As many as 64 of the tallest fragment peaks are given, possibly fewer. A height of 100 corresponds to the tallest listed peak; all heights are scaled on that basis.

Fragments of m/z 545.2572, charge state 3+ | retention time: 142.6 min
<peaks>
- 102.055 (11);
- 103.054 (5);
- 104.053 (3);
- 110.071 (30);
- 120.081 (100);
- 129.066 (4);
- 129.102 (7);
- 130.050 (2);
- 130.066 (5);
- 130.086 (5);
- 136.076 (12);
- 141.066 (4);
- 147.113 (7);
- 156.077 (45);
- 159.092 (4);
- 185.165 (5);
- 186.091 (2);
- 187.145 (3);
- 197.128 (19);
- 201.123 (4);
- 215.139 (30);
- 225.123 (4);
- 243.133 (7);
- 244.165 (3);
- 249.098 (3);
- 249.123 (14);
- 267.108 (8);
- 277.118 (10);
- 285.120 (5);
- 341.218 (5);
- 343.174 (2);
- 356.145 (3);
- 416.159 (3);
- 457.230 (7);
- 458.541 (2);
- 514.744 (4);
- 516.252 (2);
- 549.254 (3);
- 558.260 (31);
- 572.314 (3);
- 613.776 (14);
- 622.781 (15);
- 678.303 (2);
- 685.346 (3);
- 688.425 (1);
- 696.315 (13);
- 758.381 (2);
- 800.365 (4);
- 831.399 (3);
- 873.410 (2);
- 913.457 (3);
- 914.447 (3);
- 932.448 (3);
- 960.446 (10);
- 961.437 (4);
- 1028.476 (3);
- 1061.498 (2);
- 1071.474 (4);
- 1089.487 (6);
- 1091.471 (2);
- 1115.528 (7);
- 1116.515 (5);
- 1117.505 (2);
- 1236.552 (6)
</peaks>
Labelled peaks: a1 102.055 | M immonium 104.053 | H immonium 110.071 | F immonium 120.081 | y1 156.077 | a2 215.139 | b2-H2O 225.123 | b2 243.133 | internal FE-CO 249.123 | y2-H2O 267.108 | internal FE 277.118 | y2 285.120 | y5 2+ 343.174 | y3 416.159 | y7 2+ 457.230 | y8 2+ 514.744 | y9-H2O 2+ 549.254 | y9 2+ 558.260 | y10-H2O 2+ 613.776 | y10 2+ 622.781 | y5 685.346 | y11 2+ 696.315 | y6 800.365 | y7 913.457 | y8 1028.476
Candidate sequences:
  ELFESDLDRIMEH: 99%
Modified residues: none
Molecular formula: C70H108N18O25S
Calculated monoisotopic mass: 1632.7454 Da
Precursor mass error: +2.7 ppm
Intensity explained: 68%
Species: Homo sapiens
Precursor neutral mass: 1632.750 Da
Residues the ladder does not order: E1-L2, R9-I10

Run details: Origin (species): Homo sapiens. Sample conditions: method: Q Exactive, LC-MS/MS. Tandem mass spectra were obtained by HCD.